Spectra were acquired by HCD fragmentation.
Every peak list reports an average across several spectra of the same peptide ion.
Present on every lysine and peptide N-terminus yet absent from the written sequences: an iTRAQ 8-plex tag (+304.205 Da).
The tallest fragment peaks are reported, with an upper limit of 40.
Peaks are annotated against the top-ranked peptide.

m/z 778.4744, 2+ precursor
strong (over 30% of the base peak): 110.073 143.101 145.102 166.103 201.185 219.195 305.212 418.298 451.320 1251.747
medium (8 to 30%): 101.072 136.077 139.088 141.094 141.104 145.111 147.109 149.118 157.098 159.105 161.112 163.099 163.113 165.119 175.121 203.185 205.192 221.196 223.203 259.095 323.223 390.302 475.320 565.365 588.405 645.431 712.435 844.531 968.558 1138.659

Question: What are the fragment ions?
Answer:
  418.298 b1
  305.212 whole tag
  451.320 y1
  475.320 b2
  1138.659 y9
  101.072 imm(Q)
  565.365 y3
  588.405 b3
  844.531 b6
  712.435 y4
  645.431 b4
  968.558 y7
  390.302 a1

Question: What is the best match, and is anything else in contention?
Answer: {"LGLGAQFGGK": "very strong"}

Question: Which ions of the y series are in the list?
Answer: y1, y3, y4, y7 and y9.